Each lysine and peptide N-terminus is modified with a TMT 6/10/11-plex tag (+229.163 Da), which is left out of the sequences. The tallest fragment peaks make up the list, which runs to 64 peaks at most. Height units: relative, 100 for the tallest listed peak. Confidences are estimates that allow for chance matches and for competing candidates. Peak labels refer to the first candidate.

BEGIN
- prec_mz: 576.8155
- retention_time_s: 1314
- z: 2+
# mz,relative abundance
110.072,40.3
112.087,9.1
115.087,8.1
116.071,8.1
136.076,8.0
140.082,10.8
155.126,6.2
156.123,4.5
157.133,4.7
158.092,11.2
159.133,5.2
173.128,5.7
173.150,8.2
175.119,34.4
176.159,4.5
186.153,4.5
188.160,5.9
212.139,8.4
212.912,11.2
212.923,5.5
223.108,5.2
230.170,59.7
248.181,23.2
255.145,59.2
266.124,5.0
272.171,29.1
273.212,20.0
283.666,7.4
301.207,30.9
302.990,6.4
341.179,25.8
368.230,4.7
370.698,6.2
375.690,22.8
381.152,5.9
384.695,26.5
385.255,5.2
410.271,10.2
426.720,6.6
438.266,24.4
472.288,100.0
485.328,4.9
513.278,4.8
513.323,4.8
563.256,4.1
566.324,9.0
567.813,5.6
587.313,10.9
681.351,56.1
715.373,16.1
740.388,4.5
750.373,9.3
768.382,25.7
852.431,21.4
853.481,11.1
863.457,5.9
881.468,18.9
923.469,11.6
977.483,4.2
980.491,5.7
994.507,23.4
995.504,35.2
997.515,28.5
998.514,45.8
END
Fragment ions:
- y1, 175.119
- y2, 272.171
- y3, 385.255
- y4, 472.288
- y5, 587.313
- y6, 715.373
- y7, 852.431
- y7(2+), 426.720
- b1, 301.207
- b2, 438.266
- b3, 566.324
- b4, 681.351
- b4(2+), 341.179
- b5, 768.382
- b5(2+), 384.695
- b6, 881.468
- y1-NH3, 158.092
- y2-NH3, 255.145
- y3-NH3, 368.230
- b5-H2O, 750.373
- b5-H2O(2+), 375.690
- b6-H2O, 863.457
- a1, 273.212
- a2, 410.271
- a5, 740.388
- p-H2O(2+), 567.813
- int HQ, 266.124
- int HQD, 381.152
- Imm-H, 110.072
- Imm-R-NH3, 112.087
- tag ion, 230.170
Sequences that fit:
  AHQDSLPR, probability 99%
Chemical formula: C46[13C]4H82N15[15N]O15; Precursor mass error: -7.4 ppm; Matched intensity: 68%; Bond coverage: 7 of 7; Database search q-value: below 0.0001; Neutral mass: 1151.616 Da; Residues the ladder does not order: none

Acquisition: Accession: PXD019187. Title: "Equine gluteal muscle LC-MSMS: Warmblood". This sample is of Equus caballus origin. Snap-frozen gluteal muscle in RIPA buffer; FASP trypsin digest; C18 desalting; TMT10 labelling, pooled; OFFGEL fractionation into 12 fractions; EASY-nLC 1200 C18 nano-LC; Q Exactive HF-X, top 20 HCD. Sample conditions: strain: Warmblood; material: gluteus medius muscle; mixed groups: myofibrillar myopathy and control horses in one TMT10 set; extract: RIPA buffer protein extract, tryptic peptides. Protease for the digest: trypsin.